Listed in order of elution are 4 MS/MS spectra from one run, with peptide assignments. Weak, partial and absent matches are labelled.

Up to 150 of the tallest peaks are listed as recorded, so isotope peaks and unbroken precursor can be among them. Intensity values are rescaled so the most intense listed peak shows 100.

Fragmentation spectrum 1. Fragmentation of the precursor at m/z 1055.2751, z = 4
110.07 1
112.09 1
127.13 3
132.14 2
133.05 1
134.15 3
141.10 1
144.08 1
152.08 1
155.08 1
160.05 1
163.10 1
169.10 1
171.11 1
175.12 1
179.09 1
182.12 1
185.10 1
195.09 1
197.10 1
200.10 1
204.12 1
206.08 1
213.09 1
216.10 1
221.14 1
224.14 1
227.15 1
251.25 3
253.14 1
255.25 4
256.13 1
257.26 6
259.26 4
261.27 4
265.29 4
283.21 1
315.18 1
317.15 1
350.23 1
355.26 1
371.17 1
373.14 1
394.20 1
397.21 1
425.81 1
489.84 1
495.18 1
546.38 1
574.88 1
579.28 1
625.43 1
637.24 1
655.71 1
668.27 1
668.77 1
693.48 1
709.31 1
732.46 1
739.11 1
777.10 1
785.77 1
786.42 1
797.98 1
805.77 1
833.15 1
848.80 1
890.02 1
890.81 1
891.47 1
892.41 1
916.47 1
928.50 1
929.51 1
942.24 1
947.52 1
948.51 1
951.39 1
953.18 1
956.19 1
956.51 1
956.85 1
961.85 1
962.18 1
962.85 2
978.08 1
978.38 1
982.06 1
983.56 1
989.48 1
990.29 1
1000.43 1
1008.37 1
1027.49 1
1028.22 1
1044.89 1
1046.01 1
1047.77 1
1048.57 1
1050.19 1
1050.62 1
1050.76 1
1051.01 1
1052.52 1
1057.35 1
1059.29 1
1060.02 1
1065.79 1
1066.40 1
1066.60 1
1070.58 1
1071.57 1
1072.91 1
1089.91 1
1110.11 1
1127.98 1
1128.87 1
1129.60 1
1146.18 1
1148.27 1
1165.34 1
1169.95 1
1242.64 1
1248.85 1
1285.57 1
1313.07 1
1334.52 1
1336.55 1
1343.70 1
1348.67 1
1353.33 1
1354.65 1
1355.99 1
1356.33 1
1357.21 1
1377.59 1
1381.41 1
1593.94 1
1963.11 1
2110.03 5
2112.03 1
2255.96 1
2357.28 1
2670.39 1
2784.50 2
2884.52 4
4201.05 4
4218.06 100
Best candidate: (tmtpro)-K(tmtpro)LQLGTSQEGQGQPASHGEQLTPTAGGPAAGC(cam)C(cam)C(cam)R (0.60)
Marked peaks: 110.07 imm(H) | 112.09 imm(R-NH3) | 127.13 tag reporter | 132.14 tag reporter | 134.15 tag reporter | 175.12 y1+ | 425.81 b2++ | 495.18 y3+ | 546.38 b4++ | 574.88 b5++ | 890.02 b11++ | 890.81 b20+++ | 928.50 b21+++ | 1000.43 y19++ | 1008.37 y9+ | 1028.22 b24+++ | 1050.76 precursor-H2O++++ | 1051.01 precursor-NH3++++ | 1066.60 b15++ | 1089.91 b27+++ | 1110.11 b16++ | 1127.98 y22++ | 1313.07 y26++ | 1334.52 y13+ | 1348.67 b34+++ | 1377.59 y27++ | 1593.94 b9+ | 2670.39 b20+ | 2884.52 b22+ | 4218.06 precursor+

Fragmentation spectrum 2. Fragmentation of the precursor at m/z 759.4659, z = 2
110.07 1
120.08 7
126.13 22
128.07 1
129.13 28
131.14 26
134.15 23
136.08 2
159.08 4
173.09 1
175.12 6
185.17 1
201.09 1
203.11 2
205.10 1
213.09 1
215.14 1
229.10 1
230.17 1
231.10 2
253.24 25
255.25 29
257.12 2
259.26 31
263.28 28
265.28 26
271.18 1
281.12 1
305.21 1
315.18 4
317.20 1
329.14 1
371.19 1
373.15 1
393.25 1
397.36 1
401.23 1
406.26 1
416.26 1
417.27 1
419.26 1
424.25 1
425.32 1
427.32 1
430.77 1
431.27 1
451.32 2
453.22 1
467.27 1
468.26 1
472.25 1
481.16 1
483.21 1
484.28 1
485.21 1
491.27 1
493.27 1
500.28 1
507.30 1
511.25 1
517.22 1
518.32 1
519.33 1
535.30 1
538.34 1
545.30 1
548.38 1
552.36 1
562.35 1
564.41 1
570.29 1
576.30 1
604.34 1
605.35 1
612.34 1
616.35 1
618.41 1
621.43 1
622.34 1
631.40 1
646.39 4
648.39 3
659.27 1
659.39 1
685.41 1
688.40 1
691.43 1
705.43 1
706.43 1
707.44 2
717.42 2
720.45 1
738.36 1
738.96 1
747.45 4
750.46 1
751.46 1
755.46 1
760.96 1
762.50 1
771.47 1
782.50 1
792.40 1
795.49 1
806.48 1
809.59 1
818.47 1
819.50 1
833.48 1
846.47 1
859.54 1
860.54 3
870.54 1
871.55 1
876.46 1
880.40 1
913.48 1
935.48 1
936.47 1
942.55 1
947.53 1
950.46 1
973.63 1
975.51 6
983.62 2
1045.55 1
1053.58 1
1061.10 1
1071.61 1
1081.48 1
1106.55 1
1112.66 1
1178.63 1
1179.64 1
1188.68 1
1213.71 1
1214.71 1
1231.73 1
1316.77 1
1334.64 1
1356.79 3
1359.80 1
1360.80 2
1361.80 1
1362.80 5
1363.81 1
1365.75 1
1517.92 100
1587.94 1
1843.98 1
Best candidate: (tmtpro)-TELVLLEQIR (0.90)
Mods: a TMTpro tag on the N-terminus
Marked peaks: 126.13 tag reporter | 129.13 tag reporter | 131.14 tag reporter | 134.15 tag reporter | 175.12 y1+ | 305.21 cleaved tag | 406.26 b1+ | 416.26 y3+ | 417.27 y3+ isotope | 507.30 a2+ | 535.30 b2+ | 545.30 y4+ | 648.39 b3+ | 747.45 b4+ | 750.46 precursor-H2O++ | 771.47 y6+ | 860.54 b5+ | 870.54 y7+ | 871.55 y7+ isotope | 973.63 b6+ | 983.62 y8+ | 1112.66 y9+ | 1213.71 b8-NH3+ | 1214.71 b8-NH3+ isotope | 1517.92 precursor+
Probable co-eluting peptide: (tmtpro)-NVQAEEMVEFSSGLK(tmtpro), 3+, precursor 759.41. Ions: 451.32 y1+ | 518.32 b2+ | 621.43 y3+ | 646.39 b3+ | 717.42 b4+ | 795.49 y5+ | 942.55 y6+ | 975.51 b6+ | 1071.61 y7+ | 1106.55 b7+

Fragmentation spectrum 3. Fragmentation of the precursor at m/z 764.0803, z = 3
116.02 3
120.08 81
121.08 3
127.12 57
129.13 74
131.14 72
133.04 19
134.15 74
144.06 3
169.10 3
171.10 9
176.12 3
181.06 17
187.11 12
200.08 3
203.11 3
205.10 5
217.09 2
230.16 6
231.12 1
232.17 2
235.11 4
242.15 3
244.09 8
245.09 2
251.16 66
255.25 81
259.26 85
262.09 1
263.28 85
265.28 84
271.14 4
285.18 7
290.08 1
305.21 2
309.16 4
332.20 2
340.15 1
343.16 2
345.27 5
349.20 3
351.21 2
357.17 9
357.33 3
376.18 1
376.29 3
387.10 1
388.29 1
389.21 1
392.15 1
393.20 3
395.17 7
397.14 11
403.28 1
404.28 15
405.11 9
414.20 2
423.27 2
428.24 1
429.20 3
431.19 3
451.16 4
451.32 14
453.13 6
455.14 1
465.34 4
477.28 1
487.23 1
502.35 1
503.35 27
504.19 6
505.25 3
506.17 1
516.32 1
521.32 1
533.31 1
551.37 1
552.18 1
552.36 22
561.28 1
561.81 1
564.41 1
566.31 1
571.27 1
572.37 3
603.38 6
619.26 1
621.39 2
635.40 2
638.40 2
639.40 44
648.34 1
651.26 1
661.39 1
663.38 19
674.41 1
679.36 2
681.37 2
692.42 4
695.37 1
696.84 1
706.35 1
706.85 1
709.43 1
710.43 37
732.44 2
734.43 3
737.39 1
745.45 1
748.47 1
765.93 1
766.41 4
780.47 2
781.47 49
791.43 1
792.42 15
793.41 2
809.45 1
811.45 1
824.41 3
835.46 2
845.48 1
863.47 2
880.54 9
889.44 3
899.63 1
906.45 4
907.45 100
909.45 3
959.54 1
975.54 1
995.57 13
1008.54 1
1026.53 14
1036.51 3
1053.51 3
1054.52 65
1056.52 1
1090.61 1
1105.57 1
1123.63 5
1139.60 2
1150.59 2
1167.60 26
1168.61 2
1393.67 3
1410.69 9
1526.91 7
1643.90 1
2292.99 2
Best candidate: (tmtpro)-VVC(cam)EDFLQDVAASTK(tmtpro) (0.99)
Mods: a TMTpro tag on the N-terminus, carbamidomethylation on C3 and a TMTpro tag on K15
Marked peaks: 120.08 imm(F) | 121.08 imm(F) isotope | 127.12 tag reporter | 129.13 tag reporter | 131.14 tag reporter | 133.04 imm(C(cam)) | 134.15 tag reporter | 244.09 int QD | 262.09 int C(cam)E-CO | 290.08 int C(cam)E | 305.21 cleaved tag | 357.17 int LQD | 376.18 int DFL | 376.29 a1+ | 387.10 int C(cam)ED-H2O | 404.28 b1+ | 405.11 int C(cam)ED | 414.20 int QDVA | 451.32 y1+ | 503.35 b2+ | 552.18 int C(cam)EDF | 552.36 y2+ | 621.39 y3-H2O+ | 639.40 y3+ | 663.38 b3+ | 692.42 y4-H2O+ | 710.43 y4+ | 781.47 y5+ | 792.42 b4+ | 880.54 y6+ | 889.44 b5-H2O+ | 907.45 b5+ | 995.57 y7+ | 1026.53 a6+ | 1036.51 b6-H2O+ | 1054.52 b6+ | 1123.63 y8+ | 1139.60 a7+ | 1167.60 b7+ | 1168.61 b7+ isotope | 1393.67 b9-NH3+ | 1410.69 b9+

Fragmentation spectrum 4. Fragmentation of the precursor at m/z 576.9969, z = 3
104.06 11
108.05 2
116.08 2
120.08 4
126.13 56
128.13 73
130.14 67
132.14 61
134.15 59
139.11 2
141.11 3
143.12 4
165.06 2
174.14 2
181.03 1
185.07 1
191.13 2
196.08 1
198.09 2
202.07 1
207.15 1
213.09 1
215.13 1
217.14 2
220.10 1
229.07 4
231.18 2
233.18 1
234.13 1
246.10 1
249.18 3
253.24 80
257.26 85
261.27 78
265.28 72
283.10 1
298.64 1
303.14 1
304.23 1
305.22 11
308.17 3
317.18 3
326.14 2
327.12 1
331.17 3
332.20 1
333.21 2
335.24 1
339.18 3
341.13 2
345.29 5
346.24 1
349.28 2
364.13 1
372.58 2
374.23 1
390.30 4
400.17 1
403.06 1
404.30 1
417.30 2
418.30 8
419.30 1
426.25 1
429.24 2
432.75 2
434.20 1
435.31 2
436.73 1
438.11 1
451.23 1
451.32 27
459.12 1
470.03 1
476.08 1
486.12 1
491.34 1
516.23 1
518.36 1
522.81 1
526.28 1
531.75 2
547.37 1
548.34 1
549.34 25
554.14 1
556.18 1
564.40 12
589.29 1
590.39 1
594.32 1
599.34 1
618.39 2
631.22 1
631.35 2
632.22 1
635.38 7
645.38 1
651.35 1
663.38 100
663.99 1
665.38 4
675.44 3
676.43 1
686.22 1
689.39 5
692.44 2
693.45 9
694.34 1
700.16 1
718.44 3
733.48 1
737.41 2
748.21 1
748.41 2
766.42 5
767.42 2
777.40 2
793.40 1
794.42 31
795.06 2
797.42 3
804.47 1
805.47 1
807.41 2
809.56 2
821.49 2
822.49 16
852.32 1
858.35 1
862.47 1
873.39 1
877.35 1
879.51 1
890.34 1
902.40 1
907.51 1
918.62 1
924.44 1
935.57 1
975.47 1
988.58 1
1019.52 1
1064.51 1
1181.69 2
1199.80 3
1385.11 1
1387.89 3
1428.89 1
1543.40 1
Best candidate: (tmtpro)-IMNMIEEIK(tmtpro) (0.99)
Mods: a TMTpro tag on the N-terminus and a TMTpro tag on K9
Marked peaks: 104.06 imm(M) | 126.13 tag reporter | 128.13 tag reporter | 130.14 tag reporter | 132.14 tag reporter | 134.15 tag reporter | 390.30 a1+ | 418.30 b1+ | 419.30 b1+ isotope | 451.32 y1+ | 549.34 b2+ | 564.40 y2+ | 635.38 a3+ | 645.38 b3-H2O+ | 663.38 b3+ | 675.44 y3-H2O+ | 693.45 y3+ | 777.40 b4-NH3+ | 794.42 b4+ | 804.47 y4-H2O+ | 805.47 y4-H2O+ isotope | 822.49 y4+ | 879.51 a5+ | 907.51 b5+ | 935.57 y5+ | 1019.52 b6-NH3+

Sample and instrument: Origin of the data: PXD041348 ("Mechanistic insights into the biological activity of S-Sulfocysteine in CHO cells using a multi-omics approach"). The origin of the sample is Cricetulus griseus. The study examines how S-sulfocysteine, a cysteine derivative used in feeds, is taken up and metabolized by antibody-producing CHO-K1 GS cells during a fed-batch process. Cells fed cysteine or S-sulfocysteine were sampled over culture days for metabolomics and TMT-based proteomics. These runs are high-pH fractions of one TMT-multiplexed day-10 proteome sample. Recorded for this sample: run type: fraction series; strain: CHO-K1 GS; material: cells; extract: tryptic peptides, high pH reversed-phase fraction; fraction: fraction 3. Protease: trypsin. Acquisition instrument: timsTOF Pro.